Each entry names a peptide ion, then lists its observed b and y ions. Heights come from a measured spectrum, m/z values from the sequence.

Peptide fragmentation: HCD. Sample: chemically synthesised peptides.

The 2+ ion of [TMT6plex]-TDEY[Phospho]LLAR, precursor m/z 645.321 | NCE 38
175.119 100 y1
246.156 35 y2
331.218 16 b1
359.240 9 y3
446.245 49 b2
472.324 6 y4
575.287 37 b3
715.354 13 y5
818.317 52 b4
844.396 26 y6
931.401 54 b5
959.423 14 y7
1044.485 25 b6
1115.522 20 b7

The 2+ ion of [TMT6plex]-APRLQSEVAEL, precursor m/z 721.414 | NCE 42
132.102 13 y1
261.145 2 y2
301.207 22 b1
398.260 6 b2
441.772 8 b6²⁺
506.293 100 b7²⁺
554.361 4 b3
555.827 35 b8²⁺
591.346 29 b9²⁺
655.867 14 b10²⁺
667.445 3 b4
795.504 2 b5
882.536 3 b6
1011.578 23 b7
1110.647 5 b8
1141.621 8 y10
1181.684 3 b9
1310.727 1 b10

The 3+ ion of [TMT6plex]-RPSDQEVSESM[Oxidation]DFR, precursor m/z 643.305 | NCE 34
175.119 10 y1
193.639 2 b1²⁺
322.187 100 y2
343.195 61 b4²⁺
386.271 3 b1
407.224 6 b5²⁺
437.214 2 y3
471.746 29 b6²⁺
521.280 15 b7²⁺
564.796 10 b8²⁺
629.317 22 b9²⁺
671.282 4 y5
672.833 12 b10²⁺
685.383 9 b4
800.324 2 y6
803.864 25 b12²⁺
887.356 8 y7
942.484 5 b6
986.425 3 y8
1041.553 2 b7
1243.526 3 y10

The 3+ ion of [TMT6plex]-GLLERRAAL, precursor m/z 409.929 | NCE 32
132.102 32 y1
203.139 10 y2
287.192 20 b1
293.693 57 y5²⁺
399.755 5 b5²⁺
400.276 100 b2
414.756 4 y7²⁺
430.277 8 y4
471.298 5 y8²⁺
477.806 2 b6²⁺
513.360 31 b3
642.402 23 b4

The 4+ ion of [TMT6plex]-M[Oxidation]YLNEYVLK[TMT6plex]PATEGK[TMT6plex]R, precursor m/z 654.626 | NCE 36
175.119 22 y1
295.203 44 y3²⁺
377.206 11 b1
486.645 17 y9³⁺
494.293 39 y7²⁺
519.668 11 y10³⁺
540.269 11 b2
574.022 33 y11³⁺
653.353 11 b3
655.051 100 y13³⁺
672.922 28 y8²⁺
692.745 6 y14³⁺
729.464 50 y9²⁺
747.100 17 y15³⁺
767.396 11 b4
778.998 33 y10²⁺
814.462 11 b15³⁺
814.960 6 b9²⁺
819.489 6 y5
860.530 17 y11²⁺
896.439 22 b5
925.051 11 y12²⁺
982.073 22 y13²⁺
987.578 39 y7
1059.502 6 b6
1120.146 11 y15²⁺

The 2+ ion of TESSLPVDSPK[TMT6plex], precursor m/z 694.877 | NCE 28
231.098 16 b2
318.130 8 b3
376.276 6 y1
405.162 8 b4
436.258 36 y6²⁺
473.328 24 y2
492.800 7 y7²⁺
518.246 7 b5
560.361 26 y3
579.832 1 y9²⁺
675.387 24 y4
774.456 5 y5
871.509 100 y6
984.593 2 y7

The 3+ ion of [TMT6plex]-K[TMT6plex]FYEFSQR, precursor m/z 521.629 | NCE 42
175.119 72 y1
294.218 20 b1²⁺
303.178 9 y2
367.752 29 b2²⁺
390.210 12 y3
449.284 38 b3²⁺
513.805 100 b4²⁺
537.278 37 y4
587.339 24 b5²⁺
587.428 3 b1
630.855 13 b6²⁺
666.321 13 y5
694.884 11 b7²⁺
734.497 2 b2
829.384 14 y6
976.452 18 y7
1026.602 2 b4

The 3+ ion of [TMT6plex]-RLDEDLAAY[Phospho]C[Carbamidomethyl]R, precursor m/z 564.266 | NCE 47
175.119 27 y1
193.639 20 b1²⁺
250.181 3 b2²⁺
307.695 85 b3²⁺
335.150 9 y2
372.216 12 b4²⁺
386.271 5 b1
429.730 100 b5²⁺
486.272 16 b6²⁺
499.355 2 b2
521.790 15 b7²⁺
557.309 6 b8²⁺
578.179 11 y3
614.382 6 b3
649.216 20 y4
720.253 20 y5
743.425 2 b4
833.338 7 y6
858.452 11 b5
971.536 2 b6
1042.573 2 b7

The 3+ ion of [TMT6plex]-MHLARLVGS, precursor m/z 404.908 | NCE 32
106.050 33 y1
163.071 16 y2
249.638 25 b2²⁺
306.180 6 b3²⁺
341.699 4 b4²⁺
361.211 78 b1
419.750 58 b5²⁺
476.292 24 b6²⁺
498.270 94 b2
525.826 11 b7²⁺
531.325 16 y5
554.337 15 b8²⁺
602.362 100 y6
682.391 3 b4
715.446 50 y7

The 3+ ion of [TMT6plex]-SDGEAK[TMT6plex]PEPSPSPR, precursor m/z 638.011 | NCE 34
175.119 7 y1
272.172 5 y2
317.202 3 b1
432.229 22 b2
456.257 4 y4
523.798 54 b6²⁺
572.324 4 b7²⁺
612.351 6 y9²⁺
618.293 11 b4
636.845 100 b8²⁺
640.341 50 y6
647.869 21 y10²⁺
689.330 2 b5
728.888 13 b10²⁺
740.901 29 y12²⁺
798.415 3 y13²⁺
820.930 16 b12²⁺
866.437 18 y8
869.457 5 b13²⁺

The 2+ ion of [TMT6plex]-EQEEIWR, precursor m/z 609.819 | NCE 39
175.119 73 y1
359.213 23 b1
361.198 11 y2
474.282 23 y3
487.271 19 b2
603.325 18 y4
616.314 40 b3
732.367 6 y5
745.357 100 b4
858.441 39 b5
860.426 18 y6

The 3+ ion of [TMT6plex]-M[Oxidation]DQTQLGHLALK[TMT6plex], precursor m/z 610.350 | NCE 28
376.276 32 y1
405.774 32 y5²⁺
434.284 15 y6²⁺
489.360 40 y2
490.826 7 y7²⁺
492.233 5 b2
554.856 2 y8²⁺
560.397 100 y3
578.785 99 b8²⁺
620.291 4 b3
635.327 49 b9²⁺
669.409 5 y10²⁺
670.845 28 b10²⁺
673.481 46 y4
721.339 2 b4
726.922 2 y11²⁺
727.387 6 b11²⁺
810.540 4 y5
849.397 8 b5
867.561 7 y6
962.481 5 b6
980.645 2 y7
1019.503 15 b7

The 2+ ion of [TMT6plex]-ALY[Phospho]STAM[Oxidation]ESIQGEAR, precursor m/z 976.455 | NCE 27
175.119 49 y1
246.156 81 y2
301.207 100 b1
375.199 8 y3
414.291 56 b2
432.220 48 y4
560.279 39 y5
657.321 41 b3
673.363 14 y6
744.353 20 b4
760.395 61 y7
845.401 20 b5
889.437 28 y8
916.438 32 b6
1036.473 25 y9
1063.473 19 b7
1107.510 11 y10
1192.516 32 b8
1208.558 16 y11
1295.590 18 y12
1520.691 18 b11
1538.619 12 y13
1651.703 33 y14
1706.755 24 b13
1777.792 11 b14